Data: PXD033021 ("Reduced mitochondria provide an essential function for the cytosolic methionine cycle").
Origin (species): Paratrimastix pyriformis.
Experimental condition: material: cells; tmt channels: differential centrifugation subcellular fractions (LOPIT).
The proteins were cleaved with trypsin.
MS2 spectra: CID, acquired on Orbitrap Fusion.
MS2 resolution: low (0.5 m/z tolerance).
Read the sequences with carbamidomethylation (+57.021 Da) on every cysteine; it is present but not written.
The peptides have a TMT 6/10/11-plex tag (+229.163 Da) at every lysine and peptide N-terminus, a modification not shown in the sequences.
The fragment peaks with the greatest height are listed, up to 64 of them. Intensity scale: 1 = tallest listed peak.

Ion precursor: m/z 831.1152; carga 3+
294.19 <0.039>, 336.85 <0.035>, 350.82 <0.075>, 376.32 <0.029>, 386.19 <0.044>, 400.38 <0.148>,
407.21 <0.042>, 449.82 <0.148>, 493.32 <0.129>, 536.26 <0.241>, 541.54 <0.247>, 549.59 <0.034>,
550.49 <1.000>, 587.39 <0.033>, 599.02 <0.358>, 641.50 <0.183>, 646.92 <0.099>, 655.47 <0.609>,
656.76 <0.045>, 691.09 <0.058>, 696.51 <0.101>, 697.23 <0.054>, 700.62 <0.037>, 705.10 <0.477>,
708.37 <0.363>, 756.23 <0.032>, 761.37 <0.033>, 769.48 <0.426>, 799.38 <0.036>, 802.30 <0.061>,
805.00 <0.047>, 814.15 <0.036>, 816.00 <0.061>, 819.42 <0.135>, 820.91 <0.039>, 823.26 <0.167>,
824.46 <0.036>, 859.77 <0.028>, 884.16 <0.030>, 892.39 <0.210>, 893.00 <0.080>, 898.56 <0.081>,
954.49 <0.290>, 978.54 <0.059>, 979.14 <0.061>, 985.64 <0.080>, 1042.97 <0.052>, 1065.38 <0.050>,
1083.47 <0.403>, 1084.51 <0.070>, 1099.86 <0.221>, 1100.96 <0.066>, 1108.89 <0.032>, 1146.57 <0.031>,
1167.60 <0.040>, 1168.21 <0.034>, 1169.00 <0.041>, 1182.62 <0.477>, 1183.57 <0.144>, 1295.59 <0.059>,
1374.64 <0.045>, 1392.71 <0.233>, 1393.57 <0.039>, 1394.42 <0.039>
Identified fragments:
ion	m/z
y3	407.21
y4	536.26
y6	708.37
y7	823.26
y8	954.49
y9	1083.47
y10	1182.62
y11	1295.59
y12	1392.71
b1	587.39
b2	700.62
b2++	350.82
b3++	400.38
b4	898.56
b4++	449.82
b5	985.64
b5++	493.32
b6	1099.86
b6++	550.49
b7++	599.02
b8++	655.47
b9++	705.10
b10++	769.48
b12++	892.39
b14++	978.54
b16++	1108.89
y12-H2O	1374.64
y9 M+1	1084.51
b6 M+1	1100.96
y10 M+1	1183.57
y12 M+1	1393.57
Best match: KIVVSNPIVEMDGDEMTR
Conf.: 99%
Modifications: only the fixed ones; Precursor error: +0.4 ppm; Explained intensity: 77%; Bonds covered: 15 of 17; Organism: Paratrimastix pyriformis; Observed mass: 2490.324 Da; Order not shown by the fragments: G13-D14, T17-R18